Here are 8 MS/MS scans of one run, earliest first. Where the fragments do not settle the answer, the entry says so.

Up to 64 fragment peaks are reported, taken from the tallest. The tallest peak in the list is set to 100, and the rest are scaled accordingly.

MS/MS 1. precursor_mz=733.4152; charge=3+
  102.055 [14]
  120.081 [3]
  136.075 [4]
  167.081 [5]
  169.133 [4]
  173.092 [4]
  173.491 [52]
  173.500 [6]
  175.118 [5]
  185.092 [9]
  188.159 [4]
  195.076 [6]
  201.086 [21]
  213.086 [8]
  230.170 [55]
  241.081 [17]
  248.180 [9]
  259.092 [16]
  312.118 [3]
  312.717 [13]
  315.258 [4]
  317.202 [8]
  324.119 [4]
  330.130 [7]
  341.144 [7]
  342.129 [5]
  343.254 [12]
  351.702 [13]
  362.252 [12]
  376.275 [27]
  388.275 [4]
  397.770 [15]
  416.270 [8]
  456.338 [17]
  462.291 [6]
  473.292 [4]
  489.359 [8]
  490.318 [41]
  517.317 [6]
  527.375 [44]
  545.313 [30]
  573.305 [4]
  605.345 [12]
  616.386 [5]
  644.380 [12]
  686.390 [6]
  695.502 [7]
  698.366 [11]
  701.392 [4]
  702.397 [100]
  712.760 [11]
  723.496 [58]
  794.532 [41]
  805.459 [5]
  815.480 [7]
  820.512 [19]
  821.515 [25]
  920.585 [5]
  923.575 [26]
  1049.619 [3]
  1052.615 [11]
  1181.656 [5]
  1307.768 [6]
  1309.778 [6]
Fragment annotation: immonium E at 102.06 | int AE-CO at 173.09 | int PN[Deamidated]-CO at 185.09 | int AE at 201.09 | int PN[Deamidated] at 213.09 | cleaved tag at 230.17 | int EE-H2O at 241.08 | int EE at 259.09 | int AEE-H2O at 312.12 | a1 at 315.26 | int AEE at 330.13 | b1 at 343.25 | y4 2+ at 351.70 | y1 at 376.28 | b2 at 456.34 | y2-NH3 at 473.29 | y2 at 490.32 | b3 at 527.38 | y3 at 605.35 | a5 at 695.50 | y4 at 702.40 | b5 at 723.50 | b6 at 794.53 | y5 at 815.48 | b7 at 923.58 | b8 at 1052.62 | b9 at 1181.66
Leading candidate: [TMT6plex]-LIAPVAEEETTIPN[Deamidated]NK[TMT6plex] (confident)
Calculated mass: 2197.2248 Da

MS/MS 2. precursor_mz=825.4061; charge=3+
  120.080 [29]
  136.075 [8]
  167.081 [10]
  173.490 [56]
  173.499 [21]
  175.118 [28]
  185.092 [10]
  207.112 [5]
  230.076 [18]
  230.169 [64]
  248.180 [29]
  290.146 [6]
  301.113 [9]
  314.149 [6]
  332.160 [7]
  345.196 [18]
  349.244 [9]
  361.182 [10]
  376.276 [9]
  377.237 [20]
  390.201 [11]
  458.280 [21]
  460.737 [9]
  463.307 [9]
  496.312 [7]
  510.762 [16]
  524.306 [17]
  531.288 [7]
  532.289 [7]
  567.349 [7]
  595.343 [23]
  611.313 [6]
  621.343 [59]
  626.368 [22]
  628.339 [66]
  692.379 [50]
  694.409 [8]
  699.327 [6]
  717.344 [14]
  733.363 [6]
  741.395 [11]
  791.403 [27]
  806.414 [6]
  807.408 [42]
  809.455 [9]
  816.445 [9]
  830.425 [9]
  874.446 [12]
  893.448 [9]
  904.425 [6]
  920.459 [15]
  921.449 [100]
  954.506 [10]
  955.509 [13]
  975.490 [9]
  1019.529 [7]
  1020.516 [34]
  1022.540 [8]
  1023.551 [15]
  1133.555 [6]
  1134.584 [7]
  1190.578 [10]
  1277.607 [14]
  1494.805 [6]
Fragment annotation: immonium Y at 136.08 | y1 at 175.12 | int N[Deamidated]N at 230.08 | cleaved tag at 230.17 | y2 at 290.15 | int AN[Deamidated]N at 301.11 | b1 at 345.20 | y3 at 361.18 | b2 at 458.28 | y5 at 531.29 | y6-NH3 at 611.31 | b3 at 621.34 | y6 at 628.34 | b4 at 692.38 | y7 at 791.40 | b5 at 807.41 | b6-NH3 at 904.43 | b6 at 921.45 | y9-CH4SO at 975.49 | b7 at 1020.52 | y11-CH4SO at 1133.56 | y12-CH4SO at 1190.58 | y13-CH4SO at 1277.61
Leading candidate: [TMT6plex]-DLYAN[Deamidated]NVLSGGTTM[Oxidation]YPGIADR (fairly confident); else [TMT6plex]-DLYANN[Deamidated]VLSGGTTM[Oxidation]YPGIADR (doubtful)
Calculated mass: 2473.1998 Da

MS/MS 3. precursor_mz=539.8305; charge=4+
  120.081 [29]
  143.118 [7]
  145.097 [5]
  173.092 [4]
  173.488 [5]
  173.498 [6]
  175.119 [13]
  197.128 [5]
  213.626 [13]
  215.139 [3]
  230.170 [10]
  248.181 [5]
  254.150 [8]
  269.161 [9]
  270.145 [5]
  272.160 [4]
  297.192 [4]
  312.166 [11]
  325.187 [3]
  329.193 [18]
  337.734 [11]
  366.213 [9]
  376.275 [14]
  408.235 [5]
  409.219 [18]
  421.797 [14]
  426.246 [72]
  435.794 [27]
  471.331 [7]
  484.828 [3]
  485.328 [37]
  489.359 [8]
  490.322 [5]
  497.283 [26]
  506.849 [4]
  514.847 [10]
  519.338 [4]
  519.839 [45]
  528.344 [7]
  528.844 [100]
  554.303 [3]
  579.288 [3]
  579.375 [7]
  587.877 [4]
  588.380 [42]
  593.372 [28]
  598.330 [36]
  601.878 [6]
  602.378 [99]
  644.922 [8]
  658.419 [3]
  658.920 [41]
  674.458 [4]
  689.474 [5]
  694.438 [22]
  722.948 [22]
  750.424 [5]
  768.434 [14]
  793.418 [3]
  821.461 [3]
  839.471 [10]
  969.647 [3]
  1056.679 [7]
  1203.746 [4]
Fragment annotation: immonium F at 120.08 | int TA-CO at 145.10 | int TA at 173.09 | y1 at 175.12 | int PV at 197.13 | y4 2+ at 213.63 | int LT at 215.14 | cleaved tag at 230.17 | int GLT-H2O at 254.15 | int TAP at 270.15 | int GLT at 272.16 | y3-NH3 at 312.17 | y3 at 329.19 | b2 2+ at 337.73 | y4-H2O at 408.24 | y4-NH3 at 409.22 | y4 at 426.25 | b4 2+ at 435.79 | b5 2+ at 485.33 | y5 at 497.28 | b6-H2O 2+ at 519.84 | b6 2+ at 528.84 | b7-H2O 2+ at 593.37 | y6 at 598.33 | b7 2+ at 602.38 | b8 2+ at 658.92 | b2 at 674.46 | b9 2+ at 694.44 | b10 2+ at 722.95 | y8-H2O at 750.42 | y8 at 768.43 | y9-H2O at 821.46 | y9 at 839.47 | b5 at 969.65 | b6 at 1056.68 | b7 at 1203.75
Leading candidate: [TMT6plex]-SK[TMT6plex]PVVSFIAGLTAPPGR selected as M+1 (confident)
Calculated mass: 2154.2931 Da

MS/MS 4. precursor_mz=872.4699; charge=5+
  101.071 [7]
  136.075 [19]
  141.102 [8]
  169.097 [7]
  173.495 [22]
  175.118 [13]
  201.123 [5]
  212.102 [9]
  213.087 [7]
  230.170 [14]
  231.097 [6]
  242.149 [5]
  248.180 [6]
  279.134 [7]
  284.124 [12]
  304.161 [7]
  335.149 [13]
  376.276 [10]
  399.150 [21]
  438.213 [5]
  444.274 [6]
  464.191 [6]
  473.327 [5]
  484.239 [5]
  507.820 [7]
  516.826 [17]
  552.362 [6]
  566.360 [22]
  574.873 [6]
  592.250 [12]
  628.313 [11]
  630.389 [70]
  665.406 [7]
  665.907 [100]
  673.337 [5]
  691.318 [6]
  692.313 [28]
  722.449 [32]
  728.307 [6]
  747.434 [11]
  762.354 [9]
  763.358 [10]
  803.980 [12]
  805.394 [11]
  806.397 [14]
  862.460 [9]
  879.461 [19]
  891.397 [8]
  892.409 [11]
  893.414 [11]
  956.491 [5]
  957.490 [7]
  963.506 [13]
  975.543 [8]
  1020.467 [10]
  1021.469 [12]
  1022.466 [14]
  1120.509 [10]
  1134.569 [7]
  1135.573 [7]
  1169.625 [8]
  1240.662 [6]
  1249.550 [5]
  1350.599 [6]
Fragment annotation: immonium Q at 101.07 | immonium Y at 136.08 | int PA-CO at 141.10 | int PA at 169.10 | y1 at 175.12 | int SI at 201.12 | int DP at 213.09 | cleaved tag at 230.17 | int PAD at 284.12 | int PADD at 399.15 | b6-H2O 2+ at 507.82 | b6 2+ at 516.83 | b7 2+ at 566.36 | b8 2+ at 630.39 | b9 2+ at 665.91 | b10 2+ at 722.45 | y7 at 747.43 | b11 2+ at 803.98 | y8 at 862.46 | y16 2+ at 879.46 | y18 2+ at 963.51 | y9 at 975.54 | y10 at 1169.63 | y11 at 1240.66
Leading candidate: [TMT6plex]-K[TMT6plex]GSITSVQAIYVPADDLTDPAPATTFAH[Carbamidomethyl]LDATTVLSR (tentative)

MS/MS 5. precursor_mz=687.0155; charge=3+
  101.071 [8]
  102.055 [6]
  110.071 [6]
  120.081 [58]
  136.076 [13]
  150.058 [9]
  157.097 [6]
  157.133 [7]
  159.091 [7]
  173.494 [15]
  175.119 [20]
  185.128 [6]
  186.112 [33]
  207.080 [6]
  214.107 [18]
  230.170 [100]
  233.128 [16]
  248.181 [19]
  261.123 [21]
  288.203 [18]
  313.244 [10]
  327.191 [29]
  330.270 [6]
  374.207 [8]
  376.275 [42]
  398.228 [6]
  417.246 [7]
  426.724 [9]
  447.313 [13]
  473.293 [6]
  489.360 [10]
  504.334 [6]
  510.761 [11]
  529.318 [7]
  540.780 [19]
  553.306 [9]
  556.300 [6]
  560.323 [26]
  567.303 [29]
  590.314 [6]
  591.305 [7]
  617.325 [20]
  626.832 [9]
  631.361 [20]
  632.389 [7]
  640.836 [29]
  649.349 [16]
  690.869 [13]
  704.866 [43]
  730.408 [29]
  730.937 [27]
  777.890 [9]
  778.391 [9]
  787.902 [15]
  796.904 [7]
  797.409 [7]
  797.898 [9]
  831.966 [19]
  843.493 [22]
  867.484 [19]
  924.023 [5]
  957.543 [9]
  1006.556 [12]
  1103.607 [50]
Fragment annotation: immonium Q at 101.07 | immonium E at 102.06 | immonium F at 120.08 | y1 at 150.06 | y2 at 207.08 | cleaved tag at 230.17 | b6 2+ at 510.76 | b7 2+ at 567.30 | b8 2+ at 640.84 | b9 2+ at 704.87 | b11-H2O 2+ at 787.90 | b11 2+ at 796.90 | b11 2+ isotope at 797.41
Leading candidate: [TMT6plex]-FRC[Carbamidomethyl]PETLFQPSFIGM (confident)
Calculated mass: 2058.0270 Da

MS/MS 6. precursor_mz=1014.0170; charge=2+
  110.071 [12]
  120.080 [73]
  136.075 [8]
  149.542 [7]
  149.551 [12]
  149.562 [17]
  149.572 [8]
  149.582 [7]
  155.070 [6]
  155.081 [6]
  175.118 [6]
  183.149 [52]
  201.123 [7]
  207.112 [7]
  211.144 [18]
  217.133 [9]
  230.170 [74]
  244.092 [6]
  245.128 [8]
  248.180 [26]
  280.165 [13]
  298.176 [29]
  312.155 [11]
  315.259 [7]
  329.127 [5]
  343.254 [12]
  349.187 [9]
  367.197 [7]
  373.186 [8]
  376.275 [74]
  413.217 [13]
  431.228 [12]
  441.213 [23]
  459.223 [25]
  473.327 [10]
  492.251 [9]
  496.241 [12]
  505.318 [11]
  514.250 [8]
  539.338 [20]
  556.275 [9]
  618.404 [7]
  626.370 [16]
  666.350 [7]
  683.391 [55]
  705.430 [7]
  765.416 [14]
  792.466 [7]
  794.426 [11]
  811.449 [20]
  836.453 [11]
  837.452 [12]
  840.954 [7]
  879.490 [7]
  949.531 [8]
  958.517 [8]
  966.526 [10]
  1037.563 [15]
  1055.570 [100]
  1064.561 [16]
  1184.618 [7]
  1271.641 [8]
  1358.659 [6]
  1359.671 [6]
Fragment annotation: cleaved tag at 230.17 | y1 at 376.28 | y2 at 505.32 | y3 at 618.40 | y4 at 705.43 | y5 at 792.47 | y6 at 879.49 | y7 at 966.53 | y8 at 1037.56
Leading candidate: [TMT6plex]-EQEMATAASSSSLEK[TMT6plex] (fairly confident)
Calculated mass: 2026.0294 Da

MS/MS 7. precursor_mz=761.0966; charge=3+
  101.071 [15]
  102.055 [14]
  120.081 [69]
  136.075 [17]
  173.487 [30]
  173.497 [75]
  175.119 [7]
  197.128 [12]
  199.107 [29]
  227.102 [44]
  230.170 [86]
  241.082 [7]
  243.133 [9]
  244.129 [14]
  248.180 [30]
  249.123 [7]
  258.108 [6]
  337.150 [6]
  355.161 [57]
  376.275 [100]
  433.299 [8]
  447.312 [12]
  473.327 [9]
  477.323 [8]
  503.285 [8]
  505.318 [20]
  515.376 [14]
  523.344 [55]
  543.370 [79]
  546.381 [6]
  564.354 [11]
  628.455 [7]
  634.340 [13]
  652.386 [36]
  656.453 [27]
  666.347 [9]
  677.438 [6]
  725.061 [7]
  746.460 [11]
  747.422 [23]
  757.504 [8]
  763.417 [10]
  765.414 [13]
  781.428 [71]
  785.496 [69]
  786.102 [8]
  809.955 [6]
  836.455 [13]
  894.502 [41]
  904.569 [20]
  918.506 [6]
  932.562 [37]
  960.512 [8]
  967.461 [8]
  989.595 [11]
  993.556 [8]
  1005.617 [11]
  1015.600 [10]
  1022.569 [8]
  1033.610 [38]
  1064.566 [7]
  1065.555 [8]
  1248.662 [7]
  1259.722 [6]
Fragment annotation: immonium Q at 101.07 | immonium E at 102.06 | immonium F at 120.08 | int TP at 199.11 | int PE at 227.10 | cleaved tag at 230.17 | int IE at 243.13 | int FT at 249.12 | int EQ at 258.11 | int PEQ-H2O at 337.15 | int PEQ at 355.16 | y1 at 376.28 | a2 at 515.38 | y2 at 523.34 | b2 at 543.37 | a3 at 628.46 | y3 at 652.39 | b3 at 656.45 | a4 at 757.50 | y4-H2O at 763.42 | y4 at 781.43 | b4 at 785.50 | a5 at 904.57 | b5 at 932.56 | a6 at 1005.62 | b6-H2O at 1015.60 | y6 at 1022.57 | b6 at 1033.61 | y8 at 1248.66
Leading candidate: [TMT6plex]-IK[Lactyl]IEFTPEQIEEFK[TMT6plex] (leaning)

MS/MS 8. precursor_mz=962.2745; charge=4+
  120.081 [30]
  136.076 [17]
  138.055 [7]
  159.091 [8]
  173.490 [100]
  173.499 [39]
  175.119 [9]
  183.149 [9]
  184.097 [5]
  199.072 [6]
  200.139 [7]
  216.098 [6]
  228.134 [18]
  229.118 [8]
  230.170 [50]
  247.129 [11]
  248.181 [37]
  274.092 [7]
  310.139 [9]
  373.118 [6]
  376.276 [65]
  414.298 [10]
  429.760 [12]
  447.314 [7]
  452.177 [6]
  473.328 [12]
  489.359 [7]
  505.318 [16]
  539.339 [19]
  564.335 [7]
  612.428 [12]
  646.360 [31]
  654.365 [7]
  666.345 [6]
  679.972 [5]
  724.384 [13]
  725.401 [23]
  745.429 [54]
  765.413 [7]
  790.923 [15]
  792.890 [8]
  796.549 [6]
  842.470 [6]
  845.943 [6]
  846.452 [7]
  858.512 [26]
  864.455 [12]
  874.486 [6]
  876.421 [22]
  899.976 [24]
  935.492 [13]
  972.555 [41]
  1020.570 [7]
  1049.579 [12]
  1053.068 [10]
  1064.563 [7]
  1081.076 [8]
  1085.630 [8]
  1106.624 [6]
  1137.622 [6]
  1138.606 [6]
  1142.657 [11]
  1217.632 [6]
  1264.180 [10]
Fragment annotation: immonium Y at 136.08 | y1 at 175.12 | int GIG at 228.13 | cleaved tag at 230.17 | b4 at 646.36 | b5 at 745.43 | y12-NH3 2+ at 765.41 | b6 at 858.51 | y8 at 876.42 | b7 at 972.56 | y18 2+ at 1081.08 | b8 at 1085.63 | y19 2+ at 1137.62 | b9 at 1142.66
Leading candidate: [TMT6plex]-SITDVINIGIGGSDLGPLM[Oxidation]VTEALK[TMT6plex]PYSAEGPR selected as M+1 (leaning); else [TMT6plex]-SITDVINIGIGGSDLGP[Oxidation]LMVTEALK[TMT6plex]PYSAEGPR selected as M+1 (doubtful)

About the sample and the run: Sample from Sus scrofa domesticus. The study asks how low cumulative doses of doxorubicin affect the myocardium of pigs with pre-existing left ventricular pressure overload from aortic banding. Sixteen pigs were split into control, doxorubicin, banding and banding plus doxorubicin groups, and the heart tissue was analysed by TMT10plex quantitative proteomics, with groups mixed within each multiplex run. Experimental condition: strain: Large White; material: myocardial tissue. Digestion enzyme: trypsin. MS instrument: Orbitrap Fusion | fragmentation: HCD.